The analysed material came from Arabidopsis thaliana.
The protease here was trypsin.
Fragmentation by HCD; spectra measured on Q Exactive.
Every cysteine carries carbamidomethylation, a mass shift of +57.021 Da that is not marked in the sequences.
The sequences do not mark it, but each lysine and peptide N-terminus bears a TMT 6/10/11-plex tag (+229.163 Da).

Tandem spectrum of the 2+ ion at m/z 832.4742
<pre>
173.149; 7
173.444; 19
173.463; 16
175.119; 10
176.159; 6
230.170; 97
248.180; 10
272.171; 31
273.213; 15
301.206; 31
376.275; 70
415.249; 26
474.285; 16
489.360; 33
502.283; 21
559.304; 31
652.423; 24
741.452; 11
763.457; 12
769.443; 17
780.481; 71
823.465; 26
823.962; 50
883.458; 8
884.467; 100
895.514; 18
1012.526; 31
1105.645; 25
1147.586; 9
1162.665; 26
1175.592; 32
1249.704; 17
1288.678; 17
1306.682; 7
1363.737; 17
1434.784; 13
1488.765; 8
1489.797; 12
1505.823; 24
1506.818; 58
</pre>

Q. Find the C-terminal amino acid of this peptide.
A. K (lysine).

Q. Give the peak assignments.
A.
376.275 → y1 +K
489.360 → y2 +L
652.423 → y3 +Y
780.481 → y4 +Q
895.514 → y5 +D
1105.645 → y7 +PL
1162.665 → y8 +G
1249.704 → y9 +S
1363.737 → y10 +N
301.206 → b1 +A
415.249 → b2 +N
502.283 → b3 +S
559.304 → b4 +G
769.443 → b6 +PL
884.467 → b7 +D
1012.526 → b8 +Q
1175.592 → b9 +Y
1288.678 → b10 +L
763.457 → y4-17
273.213 → a1
474.285 → a3
823.465 → p-18(2+)
823.962 → p-17(2+)
230.170 → cleaved tag

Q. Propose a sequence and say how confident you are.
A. ANSGPLDQYLK - very strong, 99%

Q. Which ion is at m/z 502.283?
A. Ion: b3. m/z: 502.283. Corresponds to the first 3 residues (ANS), charge 1+.

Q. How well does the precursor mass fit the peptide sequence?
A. Compared with the calculated m/z (832.4746), the error amounts to -0.5 ppm.

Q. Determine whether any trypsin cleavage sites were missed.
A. There are none.

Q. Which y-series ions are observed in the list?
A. y1, y2, y3, y4, y5, y7, y8, y9 and y10.